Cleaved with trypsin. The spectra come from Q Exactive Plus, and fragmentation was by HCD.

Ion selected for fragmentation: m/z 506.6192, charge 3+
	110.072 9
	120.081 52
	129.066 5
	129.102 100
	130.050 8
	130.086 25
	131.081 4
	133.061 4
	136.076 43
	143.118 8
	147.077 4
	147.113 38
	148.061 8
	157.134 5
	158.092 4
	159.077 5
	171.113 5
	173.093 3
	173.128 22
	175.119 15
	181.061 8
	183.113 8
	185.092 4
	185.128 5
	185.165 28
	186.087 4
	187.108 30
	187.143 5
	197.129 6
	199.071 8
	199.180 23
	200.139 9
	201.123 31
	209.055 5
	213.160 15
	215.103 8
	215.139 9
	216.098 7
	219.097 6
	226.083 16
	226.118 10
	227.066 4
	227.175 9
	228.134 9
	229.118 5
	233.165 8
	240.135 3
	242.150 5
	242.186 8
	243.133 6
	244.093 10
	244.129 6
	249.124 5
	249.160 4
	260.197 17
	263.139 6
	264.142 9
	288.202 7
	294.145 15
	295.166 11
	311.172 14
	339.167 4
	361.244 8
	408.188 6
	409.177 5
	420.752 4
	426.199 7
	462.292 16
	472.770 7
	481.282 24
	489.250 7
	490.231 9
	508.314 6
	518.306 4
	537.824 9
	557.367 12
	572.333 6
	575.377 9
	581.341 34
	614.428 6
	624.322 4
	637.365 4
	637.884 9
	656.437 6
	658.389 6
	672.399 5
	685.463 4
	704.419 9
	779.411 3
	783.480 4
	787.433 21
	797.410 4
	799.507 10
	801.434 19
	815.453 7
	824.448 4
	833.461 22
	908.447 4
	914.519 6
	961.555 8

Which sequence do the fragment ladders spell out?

The precursor has m/z 506.6192 and charge 3+, which gives a neutral mass of 1516.836 Da.

The y ladder begins at 19.018 (water plus a proton) and is read from the C-terminus:
y1 147.113: +128.095 = K
y2 260.197: +113.084 = L/I
y3 361.244: +101.047 = T
y4 462.292: +101.048 = T
y5 575.377: +113.085 = L/I
y6 704.419: +129.042 = E
y7 833.461: +129.042 = E
y8 961.555: +128.094 = K
From: last y ion; to: whole peptide (MH+); difference: 556.29 = a stretch that the mass alone does not identify

Putting the steps together: [556.29 Da]KEELTTLK. This is not a full sequence. L stands for leucine or isoleucine, which have the same mass.

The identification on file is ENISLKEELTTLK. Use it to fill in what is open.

ENISL accounts for the 556.29 gap (calc. 556.286).
Total: 1516.835 Da calculated, 1516.836 Da from the precursor.

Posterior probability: 99%
Labelled peaks: 147.113 y1; 260.197 y2; 361.244 y3; 462.292 y4; 575.377 y5; 704.419 y6; 833.461 y7; 961.555 y8; 481.282 y8²⁺; 537.824 y9²⁺; 581.341 y10²⁺; 637.884 y11²⁺; 244.093 b2; 129.102 y1-H2O; 130.086 y1-NH3; 242.186 y2-H2O; 557.367 y5-H2O; 815.453 y7-H2O; 472.770 y8-NH3²⁺; 572.333 y10-H2O²⁺; 226.083 b2-H2O; 227.066 b2-NH3; 339.167 b3-H2O; 426.199 b4-H2O; 797.410 b7-NH3; 216.098 a2